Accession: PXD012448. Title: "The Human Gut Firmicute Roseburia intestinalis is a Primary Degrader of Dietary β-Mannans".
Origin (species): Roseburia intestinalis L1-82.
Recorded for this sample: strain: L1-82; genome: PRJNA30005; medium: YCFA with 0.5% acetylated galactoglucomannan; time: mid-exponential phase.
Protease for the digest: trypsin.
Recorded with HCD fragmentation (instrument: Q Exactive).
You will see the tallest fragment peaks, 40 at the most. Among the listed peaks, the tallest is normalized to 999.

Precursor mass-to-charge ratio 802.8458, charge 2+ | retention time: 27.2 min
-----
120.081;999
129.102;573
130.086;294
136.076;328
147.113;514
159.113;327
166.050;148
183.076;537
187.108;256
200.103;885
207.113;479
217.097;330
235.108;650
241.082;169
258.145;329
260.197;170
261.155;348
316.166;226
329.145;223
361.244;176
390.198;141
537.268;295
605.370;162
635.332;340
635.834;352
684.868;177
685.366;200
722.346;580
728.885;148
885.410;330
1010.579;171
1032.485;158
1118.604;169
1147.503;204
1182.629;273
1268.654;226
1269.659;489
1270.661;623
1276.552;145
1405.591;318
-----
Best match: AQEEDFYGQFENK
Estimated confidence: 0.99
Elemental formula: C71H97N17O26 | Monoisotopic mass: 1603.6791 Da | Matched intensity: 51% | Cleavages seen: 10 of 12 | Organism: Roseburia intestinalis | Precursor neutral mass: 1603.677 Da | Stretches of unproven order: A1-Q2, G8-Q9
Fragment ions: y1 = 147.113 | y2 = 261.155 | y3 = 390.198 | y4 = 537.268 | y6 = 722.346 | y7 = 885.410 | y8 = 1032.485 | y9 = 1147.503 | y10 = 1276.552 | y11 = 1405.591 | b2 = 200.103 | b3 = 329.145 | y1-H2O = 129.102 | y1-NH3 = 130.086 | b2-NH3 = 183.076 | immonium F = 120.081 | immonium Y = 136.076